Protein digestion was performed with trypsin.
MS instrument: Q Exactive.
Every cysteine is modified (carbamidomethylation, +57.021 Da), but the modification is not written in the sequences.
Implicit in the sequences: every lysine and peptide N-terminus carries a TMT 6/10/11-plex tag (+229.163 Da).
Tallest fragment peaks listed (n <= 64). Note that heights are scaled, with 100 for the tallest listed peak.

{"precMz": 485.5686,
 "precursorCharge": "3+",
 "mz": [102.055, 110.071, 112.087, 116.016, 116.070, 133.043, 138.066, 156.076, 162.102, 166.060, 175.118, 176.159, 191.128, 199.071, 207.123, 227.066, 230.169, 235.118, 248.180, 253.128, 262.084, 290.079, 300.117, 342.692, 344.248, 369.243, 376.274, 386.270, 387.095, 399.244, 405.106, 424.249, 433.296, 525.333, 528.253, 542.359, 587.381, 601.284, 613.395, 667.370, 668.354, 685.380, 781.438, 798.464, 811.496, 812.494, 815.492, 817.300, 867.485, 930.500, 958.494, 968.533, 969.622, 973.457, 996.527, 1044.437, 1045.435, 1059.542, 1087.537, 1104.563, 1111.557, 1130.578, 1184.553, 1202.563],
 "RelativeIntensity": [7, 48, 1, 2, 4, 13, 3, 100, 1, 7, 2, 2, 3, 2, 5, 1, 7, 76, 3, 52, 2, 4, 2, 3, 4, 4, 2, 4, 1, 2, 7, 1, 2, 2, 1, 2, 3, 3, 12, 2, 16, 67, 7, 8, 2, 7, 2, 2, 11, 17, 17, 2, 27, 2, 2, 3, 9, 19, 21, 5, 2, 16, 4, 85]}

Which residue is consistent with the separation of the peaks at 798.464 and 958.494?
A gap of 160.030 fits cysteine (C) with carbamidomethylation, residue mass 160.031.

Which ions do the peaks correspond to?
Imm-E: 102.055
Imm-H: 110.071
Imm-R-NH3: 112.087
Imm-C(cam): 133.043
y1-H2O: 138.066
y1: 156.076
cleaved tag: 230.169
y2-H2O: 235.118
y2: 253.128
internal CE-CO: 262.084
internal CE: 290.079
internal PSD: 300.117
b1: 386.270
internal CED-H2O: 387.095
internal CED: 405.106
a3: 542.359
b4-H2O: 667.370
b4-NH3: 668.354
b4: 685.380
b5-NH3: 781.438
b5: 798.464
a6: 930.500
b6: 958.494
a7: 1059.542
b7: 1087.537
b8-H2O: 1184.553
b8: 1202.563

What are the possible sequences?
RPSDICEDPH
Match confidence: 0.99
Other candidates: -

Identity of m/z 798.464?
The peak at m/z 798.464 is assigned to b5, which represents the first 5 residues (RPSDI), charge 1+.

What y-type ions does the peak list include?
y1 and y2.

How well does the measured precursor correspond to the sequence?
Calculation gives m/z 485.5680, hence an error of +1.2 ppm.